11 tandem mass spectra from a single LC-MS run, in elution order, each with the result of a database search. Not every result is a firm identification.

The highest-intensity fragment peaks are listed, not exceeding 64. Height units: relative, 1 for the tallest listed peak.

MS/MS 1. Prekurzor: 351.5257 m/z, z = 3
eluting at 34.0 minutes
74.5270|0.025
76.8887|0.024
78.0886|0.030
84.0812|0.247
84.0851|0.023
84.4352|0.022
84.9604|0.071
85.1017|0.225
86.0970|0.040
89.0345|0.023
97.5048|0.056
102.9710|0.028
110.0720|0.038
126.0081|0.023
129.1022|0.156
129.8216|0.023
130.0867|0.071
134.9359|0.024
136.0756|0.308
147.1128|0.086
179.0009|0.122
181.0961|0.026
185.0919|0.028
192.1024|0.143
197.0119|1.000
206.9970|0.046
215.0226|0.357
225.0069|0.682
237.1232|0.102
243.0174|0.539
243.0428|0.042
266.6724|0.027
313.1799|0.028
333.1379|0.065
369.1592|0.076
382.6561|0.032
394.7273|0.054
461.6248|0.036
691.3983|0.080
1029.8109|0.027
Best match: not identified
Neutral mass: 1051.555 Da

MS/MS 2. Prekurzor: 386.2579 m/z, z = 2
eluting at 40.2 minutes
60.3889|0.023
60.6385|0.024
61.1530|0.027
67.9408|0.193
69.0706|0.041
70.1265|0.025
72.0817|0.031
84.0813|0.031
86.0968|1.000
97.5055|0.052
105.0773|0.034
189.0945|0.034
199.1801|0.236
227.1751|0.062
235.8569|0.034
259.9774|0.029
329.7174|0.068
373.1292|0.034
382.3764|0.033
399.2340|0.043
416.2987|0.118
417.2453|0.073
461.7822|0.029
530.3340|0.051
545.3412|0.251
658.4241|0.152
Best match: LLKVNGK (doubtful, 35%)
Neutral mass: 770.501 Da
Fragment ions: y(4) (417.25), y(5) +K (545.34), y(6) +L (658.42), y(6) 2+ (329.72), b(2) +LL (227.18), y(4)-H2O (399.23), a(2) (199.18), imm. V (72.08), imm. K-NH3 (84.08), imm. L/I (86.10)

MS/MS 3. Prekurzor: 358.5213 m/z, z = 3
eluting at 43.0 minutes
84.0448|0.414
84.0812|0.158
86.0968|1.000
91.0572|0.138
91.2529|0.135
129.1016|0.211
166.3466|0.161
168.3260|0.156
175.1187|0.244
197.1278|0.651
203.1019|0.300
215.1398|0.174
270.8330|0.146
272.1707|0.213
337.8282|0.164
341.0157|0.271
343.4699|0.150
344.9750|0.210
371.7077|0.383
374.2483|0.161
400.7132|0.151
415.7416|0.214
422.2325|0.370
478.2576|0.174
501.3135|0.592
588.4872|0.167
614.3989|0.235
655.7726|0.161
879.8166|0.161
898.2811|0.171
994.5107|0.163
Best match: no reliable match
Neutral mass: 1072.542 Da

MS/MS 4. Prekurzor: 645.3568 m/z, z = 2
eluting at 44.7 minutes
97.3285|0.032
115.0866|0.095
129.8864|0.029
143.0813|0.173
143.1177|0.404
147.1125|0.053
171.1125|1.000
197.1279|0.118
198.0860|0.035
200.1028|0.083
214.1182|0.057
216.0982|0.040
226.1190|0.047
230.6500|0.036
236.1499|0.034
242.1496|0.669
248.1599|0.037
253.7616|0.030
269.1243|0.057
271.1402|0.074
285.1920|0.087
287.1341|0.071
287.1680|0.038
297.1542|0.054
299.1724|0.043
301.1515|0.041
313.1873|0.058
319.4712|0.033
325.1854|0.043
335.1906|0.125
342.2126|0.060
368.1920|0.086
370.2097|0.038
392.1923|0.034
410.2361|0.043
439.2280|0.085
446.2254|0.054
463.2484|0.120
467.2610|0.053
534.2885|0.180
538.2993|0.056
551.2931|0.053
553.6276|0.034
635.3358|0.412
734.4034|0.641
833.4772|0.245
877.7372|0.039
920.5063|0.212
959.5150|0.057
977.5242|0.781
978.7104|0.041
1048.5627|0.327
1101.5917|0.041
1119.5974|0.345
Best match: unknown
Neutral mass: 1288.699 Da

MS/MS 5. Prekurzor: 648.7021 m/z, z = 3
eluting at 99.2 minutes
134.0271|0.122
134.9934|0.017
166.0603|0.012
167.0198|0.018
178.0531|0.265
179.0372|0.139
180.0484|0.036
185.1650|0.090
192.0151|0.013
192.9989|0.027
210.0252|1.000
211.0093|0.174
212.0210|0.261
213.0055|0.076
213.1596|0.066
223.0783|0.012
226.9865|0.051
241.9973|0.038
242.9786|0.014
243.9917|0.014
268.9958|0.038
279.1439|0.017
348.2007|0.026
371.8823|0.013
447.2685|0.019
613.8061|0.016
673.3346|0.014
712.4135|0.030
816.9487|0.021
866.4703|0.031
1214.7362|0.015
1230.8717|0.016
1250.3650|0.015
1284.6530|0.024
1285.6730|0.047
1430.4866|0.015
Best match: LVVIQTQEVLALSFNNR (tentative, 40%)
Neutral mass: 1943.084 Da
Fragment ions: y(14) 2+ (816.95), y(15) 2+ +V (866.47), b(2) +LV (213.16), a(2) (185.17)

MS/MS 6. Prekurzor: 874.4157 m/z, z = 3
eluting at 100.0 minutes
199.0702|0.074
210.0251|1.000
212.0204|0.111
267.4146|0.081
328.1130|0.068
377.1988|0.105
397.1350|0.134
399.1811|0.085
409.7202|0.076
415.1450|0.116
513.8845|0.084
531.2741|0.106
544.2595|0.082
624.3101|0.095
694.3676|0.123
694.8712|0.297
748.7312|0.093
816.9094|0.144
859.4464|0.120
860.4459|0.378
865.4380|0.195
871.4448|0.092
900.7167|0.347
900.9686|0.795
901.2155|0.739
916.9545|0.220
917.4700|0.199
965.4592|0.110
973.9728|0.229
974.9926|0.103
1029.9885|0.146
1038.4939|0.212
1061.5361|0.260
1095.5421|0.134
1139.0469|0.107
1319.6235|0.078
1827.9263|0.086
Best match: ESESLENSLEQGAWPDKKTDMAR (fairly confident, 90%)
Error: +6.8 ppm
Neutral mass: 2620.225 Da
Fragment ions: y(3) +MAR (377.20), y(9) (1061.54), y(9) 2+ (531.27), y(10) 2+ +W (624.31), y(14) 2+ (816.91), y(16) 2+ +SL (916.95), y(17) 2+ +N (973.97), y(18) 2+ +E (1038.49), y(17)-NH3 2+ (965.46), y(18)-NH3 2+ (1029.99), b(2)-H2O (199.07), b(3)-H2O (328.11), b(4)-H2O (415.15)

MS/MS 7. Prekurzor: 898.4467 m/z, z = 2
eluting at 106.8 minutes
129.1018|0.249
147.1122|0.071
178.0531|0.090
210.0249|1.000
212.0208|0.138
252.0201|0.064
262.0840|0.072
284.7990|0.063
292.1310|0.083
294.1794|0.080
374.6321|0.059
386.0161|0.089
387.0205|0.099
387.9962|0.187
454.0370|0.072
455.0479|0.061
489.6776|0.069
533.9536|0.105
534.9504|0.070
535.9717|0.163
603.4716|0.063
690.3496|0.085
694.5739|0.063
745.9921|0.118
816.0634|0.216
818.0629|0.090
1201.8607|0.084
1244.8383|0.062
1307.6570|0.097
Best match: KVTC[Carbamidomethyl]FQYNQYGLFK (tentative, 60%)
Neutral mass: 1794.879 Da
Fragment ions: y(1) +K (147.11), y(2) +F (294.18), y(10) (1307.66), y(1)-H2O (129.10)

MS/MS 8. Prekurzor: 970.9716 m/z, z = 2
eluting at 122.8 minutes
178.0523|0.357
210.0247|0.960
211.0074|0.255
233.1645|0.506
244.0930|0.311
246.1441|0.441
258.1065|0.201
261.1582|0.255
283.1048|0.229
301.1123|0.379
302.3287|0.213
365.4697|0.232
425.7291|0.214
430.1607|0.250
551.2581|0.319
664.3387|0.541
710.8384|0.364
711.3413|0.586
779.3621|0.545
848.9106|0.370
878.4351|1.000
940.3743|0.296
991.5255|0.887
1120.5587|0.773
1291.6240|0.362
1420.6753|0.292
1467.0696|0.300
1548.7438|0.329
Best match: no reliable match
Neutral mass: 1939.929 Da

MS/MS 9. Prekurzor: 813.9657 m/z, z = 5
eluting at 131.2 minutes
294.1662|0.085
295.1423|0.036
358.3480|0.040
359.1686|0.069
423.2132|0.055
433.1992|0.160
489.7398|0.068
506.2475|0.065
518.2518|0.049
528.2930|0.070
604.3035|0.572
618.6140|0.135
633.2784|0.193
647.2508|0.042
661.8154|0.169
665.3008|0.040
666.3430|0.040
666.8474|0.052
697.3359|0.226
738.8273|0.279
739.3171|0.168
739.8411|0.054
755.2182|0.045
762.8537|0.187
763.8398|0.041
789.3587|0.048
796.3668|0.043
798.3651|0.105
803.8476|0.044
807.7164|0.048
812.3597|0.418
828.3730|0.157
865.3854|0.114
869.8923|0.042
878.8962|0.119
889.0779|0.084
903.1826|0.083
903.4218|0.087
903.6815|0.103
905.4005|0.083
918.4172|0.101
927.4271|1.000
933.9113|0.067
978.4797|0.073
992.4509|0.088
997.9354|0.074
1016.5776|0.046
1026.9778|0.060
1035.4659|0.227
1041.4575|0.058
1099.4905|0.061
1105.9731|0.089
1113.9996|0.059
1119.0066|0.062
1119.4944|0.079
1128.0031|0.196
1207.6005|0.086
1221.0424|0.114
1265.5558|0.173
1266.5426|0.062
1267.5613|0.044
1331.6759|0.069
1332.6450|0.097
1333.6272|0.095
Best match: no confident match
Neutral mass: 4064.792 Da

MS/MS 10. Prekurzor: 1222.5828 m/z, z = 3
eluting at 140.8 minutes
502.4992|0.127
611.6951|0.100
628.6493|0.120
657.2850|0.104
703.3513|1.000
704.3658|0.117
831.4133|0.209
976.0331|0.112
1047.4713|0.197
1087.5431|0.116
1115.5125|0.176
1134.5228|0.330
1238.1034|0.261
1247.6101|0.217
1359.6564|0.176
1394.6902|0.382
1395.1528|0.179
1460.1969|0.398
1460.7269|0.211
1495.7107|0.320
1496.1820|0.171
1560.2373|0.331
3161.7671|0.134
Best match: unidentified
Neutral mass: 3664.727 Da

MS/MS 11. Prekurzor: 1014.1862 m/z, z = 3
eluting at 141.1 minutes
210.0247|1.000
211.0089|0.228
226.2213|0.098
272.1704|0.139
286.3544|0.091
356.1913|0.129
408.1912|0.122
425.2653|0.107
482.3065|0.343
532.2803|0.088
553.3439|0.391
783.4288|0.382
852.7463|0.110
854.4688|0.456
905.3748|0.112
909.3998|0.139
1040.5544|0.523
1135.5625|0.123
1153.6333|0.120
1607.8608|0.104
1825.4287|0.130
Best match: YISSTQSVPYFLSADDLLWATEAPLPR (fairly confident, 90%)
Error: +4.5 ppm
Neutral mass: 3039.537 Da
Fragment ions: y(2) +PR (272.17), y(4) +PL (482.31), y(5) +A (553.34), y(7) +TE (783.43), y(8) +A (854.47), y(9) +W (1040.55), y(10) +L (1153.63), int PYF (408.19)

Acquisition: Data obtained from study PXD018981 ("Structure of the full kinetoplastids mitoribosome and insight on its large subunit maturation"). Species in the dataset: Leishmania tarentolae and Trypanosoma cruzi cruzi. Proteins were digested with trypsin. Mass spectrometer used: Q Exactive.